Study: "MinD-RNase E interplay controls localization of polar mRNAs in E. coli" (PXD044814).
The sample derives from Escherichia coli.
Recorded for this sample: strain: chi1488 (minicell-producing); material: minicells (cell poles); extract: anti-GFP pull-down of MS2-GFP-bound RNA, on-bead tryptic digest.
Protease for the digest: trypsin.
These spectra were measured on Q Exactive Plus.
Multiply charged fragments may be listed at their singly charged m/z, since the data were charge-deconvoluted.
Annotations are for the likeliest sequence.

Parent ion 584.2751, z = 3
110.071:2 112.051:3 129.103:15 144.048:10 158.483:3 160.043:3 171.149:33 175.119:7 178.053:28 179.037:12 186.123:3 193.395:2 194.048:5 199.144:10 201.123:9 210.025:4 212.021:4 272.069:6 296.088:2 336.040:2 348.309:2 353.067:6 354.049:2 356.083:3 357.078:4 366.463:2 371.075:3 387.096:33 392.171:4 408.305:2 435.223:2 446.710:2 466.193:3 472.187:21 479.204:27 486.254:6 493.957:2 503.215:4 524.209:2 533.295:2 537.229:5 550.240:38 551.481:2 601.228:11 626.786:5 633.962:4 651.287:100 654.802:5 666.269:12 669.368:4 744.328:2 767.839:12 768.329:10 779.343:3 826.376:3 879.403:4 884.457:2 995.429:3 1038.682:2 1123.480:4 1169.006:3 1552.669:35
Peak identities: 1552.669 is y13 | 171.149 is a2 | 666.269 is y5 | 767.839 is y13-18(2+) | 199.144 is b2 | 768.329 is y13-17(2+) | 175.119 is y1 | 537.229 is y4 | 654.802 is y11(2+) | 1123.480 is y9 | 779.343 is y6 | 466.193 is y3 | 826.376 is y14(2+) | 995.429 is y8
Likeliest peptide: VVEDGKQSELEAMC[Carbamidomethyl]R
Match probability: 99%
Modifications: carbamidomethylation on C14
Calculated mass: 1749.8026 Da
Matched intensity: 26%
Bond coverage: 10 of 14
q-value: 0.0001
Protein: Phosphoenolpyruvate carboxylase (ppc, Q8X743)
Location: 741-755
Taxon: Escherichia coli
Observed mass: 1749.803 Da
Order taken from the database: E3-D4, G5-K6, S8-E9, M13-C14